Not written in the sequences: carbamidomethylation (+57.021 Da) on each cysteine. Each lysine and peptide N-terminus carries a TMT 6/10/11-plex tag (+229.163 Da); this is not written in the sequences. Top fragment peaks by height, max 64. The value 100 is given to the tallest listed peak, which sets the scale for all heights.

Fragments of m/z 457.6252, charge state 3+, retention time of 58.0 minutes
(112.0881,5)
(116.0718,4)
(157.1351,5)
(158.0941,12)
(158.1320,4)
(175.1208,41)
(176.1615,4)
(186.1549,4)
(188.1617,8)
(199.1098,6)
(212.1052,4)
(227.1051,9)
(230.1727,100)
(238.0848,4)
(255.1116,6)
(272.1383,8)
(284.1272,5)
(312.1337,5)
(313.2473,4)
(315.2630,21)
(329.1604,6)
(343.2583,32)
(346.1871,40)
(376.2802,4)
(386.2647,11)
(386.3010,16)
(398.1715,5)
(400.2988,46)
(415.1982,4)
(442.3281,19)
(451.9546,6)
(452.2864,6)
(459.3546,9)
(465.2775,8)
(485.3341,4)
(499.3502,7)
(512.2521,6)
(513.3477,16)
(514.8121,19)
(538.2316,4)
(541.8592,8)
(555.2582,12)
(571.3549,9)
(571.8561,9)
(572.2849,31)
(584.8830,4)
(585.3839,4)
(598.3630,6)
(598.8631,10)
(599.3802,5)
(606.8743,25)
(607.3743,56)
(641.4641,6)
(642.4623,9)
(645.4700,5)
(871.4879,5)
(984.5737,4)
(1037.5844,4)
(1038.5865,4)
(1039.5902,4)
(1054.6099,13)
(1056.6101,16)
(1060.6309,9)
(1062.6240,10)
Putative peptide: IVKPEGNR [99%]
PTMs: only the fixed ones; Chemical formula: C55[13C]8H109N15[15N]2O16; Matched intensity: 58%; Bonds covered: 6 of 7; Protein match: Hydrogenase expression/formation protein HypD (Dhaf_3634, B8FQW4); Measured neutral mass: 1369.854 Da
Interpreted peaks:
| m/z | ion |
|---|---|
| 112.0881 | immonium R-NH3 |
| 158.0941 | y1-NH3 |
| 175.1208 | y1 |
| 199.1098 | internal-PE-CO |
| 227.1051 | internal-PE |
| 230.1727 | whole tag |
| 272.1383 | y2-NH3 |
| 284.1272 | internal-PEG |
| 315.2630 | a1 |
| 329.1604 | y3-NH3 |
| 343.2583 | b1 |
| 346.1871 | y3 |
| 398.1715 | internal-PEGN |
| 400.2988 | b3 2+ |
| 442.3281 | b2 |
| 451.9546 | prec-NH3 3+ |
| 452.2864 | prec-NH3 3+ M+1 |
| 465.2775 | y6 2+ |
| 513.3477 | b5 2+ |
| 514.8121 | y7 2+ |
| 541.8592 | b6 2+ |
| 555.2582 | y5-NH3 |
| 572.2849 | y5 |

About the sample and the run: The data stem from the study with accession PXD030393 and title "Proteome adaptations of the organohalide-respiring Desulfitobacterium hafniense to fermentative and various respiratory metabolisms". The biological source of the sample is Desulfitobacterium hafniense DCB-2. The sample: strain: DCB-2; material: cells; extract: OFF-Gel peptide fraction; fraction: 12. The digestion used trypsin. The fragmentation method was HCD, and the measurements were made on Orbitrap Fusion Lumos.